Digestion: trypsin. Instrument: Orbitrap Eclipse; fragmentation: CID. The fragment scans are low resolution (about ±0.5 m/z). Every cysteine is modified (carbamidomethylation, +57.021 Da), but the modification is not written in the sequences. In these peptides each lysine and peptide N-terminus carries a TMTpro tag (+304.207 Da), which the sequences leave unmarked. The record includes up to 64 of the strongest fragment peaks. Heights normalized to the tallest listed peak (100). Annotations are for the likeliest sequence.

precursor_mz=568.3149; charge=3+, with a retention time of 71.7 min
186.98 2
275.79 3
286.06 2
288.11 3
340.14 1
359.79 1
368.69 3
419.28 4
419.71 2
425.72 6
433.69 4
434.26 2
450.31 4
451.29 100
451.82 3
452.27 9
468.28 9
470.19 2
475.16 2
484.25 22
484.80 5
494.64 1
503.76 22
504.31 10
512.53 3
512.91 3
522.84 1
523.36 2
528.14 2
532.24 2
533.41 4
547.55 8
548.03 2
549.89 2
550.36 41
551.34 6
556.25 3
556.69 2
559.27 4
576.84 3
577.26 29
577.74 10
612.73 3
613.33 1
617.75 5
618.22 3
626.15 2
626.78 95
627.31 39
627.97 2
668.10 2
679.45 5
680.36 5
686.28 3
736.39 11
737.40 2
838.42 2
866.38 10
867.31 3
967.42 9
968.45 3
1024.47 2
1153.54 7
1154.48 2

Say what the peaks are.
451.29 y1, 626.78 b8^2, 550.36 y2, 577.26 b7^2, 484.25 b5^2, 736.39 y4, 866.38 b4, 967.42 b5, 468.28 b1, 1153.54 b7, 551.34 y2+i, 680.36 b3, 679.45 y3, 433.69 b4^2, 533.41 y2-17, 419.28 y5^2, 368.69 y4^2, 968.45 b5+i, 867.31 b4+i, 275.79 y2^2, 737.40 y4+i, 1154.48 b7+i, 1024.47 b6

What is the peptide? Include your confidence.
YPDWTGEVK
How sure: 99%

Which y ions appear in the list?
y1, y2, y3, y4 and y5.